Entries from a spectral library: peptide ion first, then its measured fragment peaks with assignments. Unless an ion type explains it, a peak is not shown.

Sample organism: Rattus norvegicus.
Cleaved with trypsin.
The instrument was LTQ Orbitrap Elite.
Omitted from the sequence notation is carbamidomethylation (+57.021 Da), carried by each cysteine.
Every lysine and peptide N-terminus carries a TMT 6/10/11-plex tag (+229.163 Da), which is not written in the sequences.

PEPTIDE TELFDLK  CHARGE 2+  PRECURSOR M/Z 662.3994
102.055	4	E immonium
120.081	16	F immonium
230.170	100	whole tag
303.223	7	a1
331.217	16	b1
376.276	51	y1
432.265	8	a2
460.261	27	b2
489.360	58	y2
573.344	17	b3
604.387	16	y3
653.397	6	precursor-H2O++
720.412	8	b4
751.456	12	y4
835.439	43	b5
864.539	9	y5
948.529	5	b6
993.583	7	y6
Assignment confidence: 99%

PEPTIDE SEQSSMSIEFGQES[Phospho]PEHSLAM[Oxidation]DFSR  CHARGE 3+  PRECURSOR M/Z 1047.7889
101.071	12	Q immonium
102.056	11	E immonium
104.053	15	M immonium
110.072	48	H immonium
120.081	46	F immonium
173.129	10	SI-CO internal
175.119	37	y1
186.087	12	GQ internal
201.123	10	SI internal
230.170	37	whole tag
245.124	11	y2-NH3
262.151	13	y2
317.202	12	b1
333.156	10	FGQ internal
409.219	81	y3
446.245	25	b2
508.253	14	y9-CH4SO++
524.246	19	y4
540.249	15	y9++
574.303	32	b3
607.283	23	y5-CH4SO
621.299	13	y11-CH4SO++
653.302	10	y11++
661.336	30	b4
671.281	11	y5
678.321	32	y6-CH4SO
730.357	18	b5-H2O
742.321	17	y6
748.367	57	b5
791.405	26	y7-CH4SO
851.414	13	a6
855.404	12	y7
878.438	53	y8-CH4SO
879.404	48	b6
942.434	34	y8
948.429	42	b7-H2O
966.440	100	b7
1015.497	31	y9-CH4SO
1061.514	18	b8-H2O
1079.521	45	b8
1144.542	11	y10-CH4SO
1208.567	75	b9
1241.591	21	y11-CH4SO
1305.588	10	y11
1355.635	21	b10
1412.654	14	b11
1413.655	14	b11 M+1
1540.720	12	b12
1738.776	12	b14-H3PO4
Assignment confidence: 99%

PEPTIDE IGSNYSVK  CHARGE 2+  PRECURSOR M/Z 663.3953
136.075	4	Y immonium
230.170	100	whole tag
315.260	20	a1
343.254	18	b1
376.276	44	y1
400.276	5	b2
475.346	6	y2
487.310	6	b3
562.373	10	y3
601.350	9	b4
654.888	6	precursor-NH3++
725.443	5	y4
764.424	7	b5
839.490	6	y5
851.456	7	b6
926.529	4	y6
983.535	18	y7
Assignment confidence: 99%

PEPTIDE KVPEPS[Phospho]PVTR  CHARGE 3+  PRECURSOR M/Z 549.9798
112.087	6	R-NH3 immonium
158.092	8	y1-NH3
175.119	36	y1
230.170	49	whole tag
259.140	9	y2-NH3
276.166	9	y2
294.217	27	b1++
343.752	30	b2++
456.800	54	b4++
472.288	34	y4
517.320	100	precursor-H3PO4+++
539.837	29	b6-H3PO4++
587.429	9	b1
588.364	5	b7-H3PO4++
637.898	5	b8-H3PO4++
638.361	33	y6-H3PO4
686.499	7	b2
864.457	26	y8-H3PO4
912.587	6	b4
Assignment confidence: 99%